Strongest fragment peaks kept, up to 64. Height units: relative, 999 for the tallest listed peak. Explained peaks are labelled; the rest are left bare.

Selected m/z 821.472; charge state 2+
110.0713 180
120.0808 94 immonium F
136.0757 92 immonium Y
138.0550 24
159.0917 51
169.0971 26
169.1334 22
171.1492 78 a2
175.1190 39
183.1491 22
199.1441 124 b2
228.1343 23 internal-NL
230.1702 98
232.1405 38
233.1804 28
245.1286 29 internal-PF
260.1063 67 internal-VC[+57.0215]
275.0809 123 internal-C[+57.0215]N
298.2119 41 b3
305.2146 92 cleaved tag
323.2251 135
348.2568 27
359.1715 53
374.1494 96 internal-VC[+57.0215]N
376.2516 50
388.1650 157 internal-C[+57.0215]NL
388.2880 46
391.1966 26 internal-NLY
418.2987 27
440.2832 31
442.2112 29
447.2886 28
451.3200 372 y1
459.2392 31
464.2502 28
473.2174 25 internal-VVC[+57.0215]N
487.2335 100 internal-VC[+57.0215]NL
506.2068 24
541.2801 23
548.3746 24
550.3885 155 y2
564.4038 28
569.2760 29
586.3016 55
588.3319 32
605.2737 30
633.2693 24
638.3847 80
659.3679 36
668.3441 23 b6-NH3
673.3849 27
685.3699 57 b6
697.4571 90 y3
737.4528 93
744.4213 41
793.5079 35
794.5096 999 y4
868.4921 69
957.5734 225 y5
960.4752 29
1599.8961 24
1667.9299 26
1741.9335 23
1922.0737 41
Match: VVVC[+57.0215]NLYPFVK[+304.2071], 0.99
Elemental formula: C72[13C]7H125N15[15N]2O18S | Protein: Bifunctional purine biosynthesis protein ATIC (Atic, O35567) | Residues: 98-108 | Residues the ladder does not order: C4-L6

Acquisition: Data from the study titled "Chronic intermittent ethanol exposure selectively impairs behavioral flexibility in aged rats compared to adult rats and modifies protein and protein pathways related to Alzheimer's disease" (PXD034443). Organism(s): Rattus norvegicus. Sample details: material: hippocampus; time: young adult (8 weeks old at start); tmt mix: ethanol gavage and water gavage rats; fraction: 15. Proteins were proteolysed with trypsin. MS instrument: Q Exactive HF.